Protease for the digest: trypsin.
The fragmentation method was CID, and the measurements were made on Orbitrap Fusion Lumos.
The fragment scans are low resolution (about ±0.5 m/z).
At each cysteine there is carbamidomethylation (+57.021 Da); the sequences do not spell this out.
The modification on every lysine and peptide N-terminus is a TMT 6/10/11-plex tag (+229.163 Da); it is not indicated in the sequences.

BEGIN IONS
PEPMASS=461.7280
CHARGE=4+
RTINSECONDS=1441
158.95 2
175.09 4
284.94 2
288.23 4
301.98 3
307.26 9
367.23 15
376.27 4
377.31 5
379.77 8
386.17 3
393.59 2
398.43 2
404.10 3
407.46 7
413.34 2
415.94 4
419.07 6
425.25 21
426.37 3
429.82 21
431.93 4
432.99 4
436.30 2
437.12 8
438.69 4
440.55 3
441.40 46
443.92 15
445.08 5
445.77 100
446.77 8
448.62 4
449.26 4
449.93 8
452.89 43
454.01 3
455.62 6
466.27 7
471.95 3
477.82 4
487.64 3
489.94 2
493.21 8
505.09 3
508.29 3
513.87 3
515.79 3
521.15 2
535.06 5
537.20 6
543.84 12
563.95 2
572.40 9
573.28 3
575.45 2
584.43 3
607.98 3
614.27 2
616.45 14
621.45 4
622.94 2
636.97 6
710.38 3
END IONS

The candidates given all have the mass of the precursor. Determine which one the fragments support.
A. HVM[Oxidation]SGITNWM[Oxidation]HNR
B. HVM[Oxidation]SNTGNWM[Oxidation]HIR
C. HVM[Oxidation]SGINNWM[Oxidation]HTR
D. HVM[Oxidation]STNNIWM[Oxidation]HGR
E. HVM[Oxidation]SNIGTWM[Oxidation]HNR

Answer: B, HVM[Oxidation]SNTGNWM[Oxidation]HIR. Totals of matched b and y ions: 13 for A, 16 for B, 10 for C, 8 for D and 12 for E.

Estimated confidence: 99%
Peak labels: y1 (175.09), y2 (288.23), b3^2+ (307.26), b1 (367.23), y3 (425.25), y3 M+1 (426.37), y6^2+ (437.12), b2 (466.27), b8^2+ (543.84), y4 (572.40), y4 M+1 (573.28), y10^2+ (616.45)